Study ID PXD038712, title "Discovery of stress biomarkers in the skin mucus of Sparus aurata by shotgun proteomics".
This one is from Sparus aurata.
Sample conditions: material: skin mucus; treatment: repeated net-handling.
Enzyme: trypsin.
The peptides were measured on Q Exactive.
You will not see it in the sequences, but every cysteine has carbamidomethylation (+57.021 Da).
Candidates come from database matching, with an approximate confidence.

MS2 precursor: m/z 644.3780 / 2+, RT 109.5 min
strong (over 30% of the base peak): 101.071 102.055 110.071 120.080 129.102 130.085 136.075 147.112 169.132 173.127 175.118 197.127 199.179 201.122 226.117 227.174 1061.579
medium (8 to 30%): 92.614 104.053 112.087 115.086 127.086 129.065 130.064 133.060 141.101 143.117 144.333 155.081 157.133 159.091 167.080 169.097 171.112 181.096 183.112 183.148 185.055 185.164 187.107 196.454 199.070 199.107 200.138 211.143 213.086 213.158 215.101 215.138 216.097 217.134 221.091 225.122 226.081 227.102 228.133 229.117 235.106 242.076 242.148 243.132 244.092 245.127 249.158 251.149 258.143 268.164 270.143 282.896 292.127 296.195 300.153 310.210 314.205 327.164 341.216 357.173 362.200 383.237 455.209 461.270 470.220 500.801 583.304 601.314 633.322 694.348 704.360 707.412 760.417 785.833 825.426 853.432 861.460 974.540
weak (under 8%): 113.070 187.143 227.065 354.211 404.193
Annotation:
147.112	y1 +K
362.200	y3 +SQ
461.270	y4 +V
760.417	y7 +DAL
861.460	y8 +T
974.540	y9 +L
1061.579	y10 +S
227.174	b2 +LL
314.205	b3 +S
129.102	y1-H2O
130.085	y1-NH3
258.143	y2-NH3
296.195	b3-H2O
199.179	a2
300.153	internal DAL
101.071	immonium Q
Peptide: LLSLTDALVSQK, probability 0.99
Theoretical neutral mass: 1286.7446 Da; Matched intensity: 29%; Bonds covered: 7 of 11; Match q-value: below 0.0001; From protein: Vir like m6A methyltransferase associated (VIRMA, A0A671UJ09); Location: 1204-1215